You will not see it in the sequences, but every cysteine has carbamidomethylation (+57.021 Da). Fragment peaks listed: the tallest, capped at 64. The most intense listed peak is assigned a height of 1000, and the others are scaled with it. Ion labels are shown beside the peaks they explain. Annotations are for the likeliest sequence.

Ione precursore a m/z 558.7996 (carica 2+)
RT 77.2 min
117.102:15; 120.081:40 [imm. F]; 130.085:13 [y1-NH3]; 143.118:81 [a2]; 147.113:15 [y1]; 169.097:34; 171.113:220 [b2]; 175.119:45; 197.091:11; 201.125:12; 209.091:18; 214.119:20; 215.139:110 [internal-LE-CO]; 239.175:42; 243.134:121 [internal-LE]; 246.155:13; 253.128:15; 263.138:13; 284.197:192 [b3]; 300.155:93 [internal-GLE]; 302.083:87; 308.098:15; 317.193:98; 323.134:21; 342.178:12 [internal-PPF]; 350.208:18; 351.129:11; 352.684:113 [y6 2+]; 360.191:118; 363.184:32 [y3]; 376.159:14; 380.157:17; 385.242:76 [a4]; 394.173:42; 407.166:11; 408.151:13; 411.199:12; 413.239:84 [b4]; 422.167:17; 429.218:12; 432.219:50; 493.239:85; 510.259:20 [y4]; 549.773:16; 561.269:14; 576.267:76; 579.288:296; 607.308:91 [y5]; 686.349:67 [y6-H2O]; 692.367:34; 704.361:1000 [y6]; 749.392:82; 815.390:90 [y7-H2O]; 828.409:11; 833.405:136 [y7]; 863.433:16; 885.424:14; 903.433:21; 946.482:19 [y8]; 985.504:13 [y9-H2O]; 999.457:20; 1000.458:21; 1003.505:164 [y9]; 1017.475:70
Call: LGLEPPFSEK - confident, 99%
Modifications: none
Molecular formula: C52H81N11O16
Error: -1.5 ppm
Cleavages seen: 8 of 9
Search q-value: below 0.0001
Protein: Energy-coupling factor transporter ATPase (BSQ49_01685, A0A3Q8CAU4)
Residues: 236-245
Taxon: Liquorilactobacillus hordei
Residues whose order the peaks leave open: S8-E9

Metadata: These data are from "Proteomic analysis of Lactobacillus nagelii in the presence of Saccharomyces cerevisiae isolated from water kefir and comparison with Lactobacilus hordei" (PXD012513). Cultures TCA-precipitated, acetone washed, urea lysis with glass-bead disruption, DTT reduction, chloroacetamide alkylation, trypsin digestion, C18 desalting; nanoLC C18 120 min gradient on Q Exactive HF, data-dependent HCD, label-free. Peptides were produced with trypsin as the protease. Spectra were recorded on Q Exactive HF using HCD fragmentation.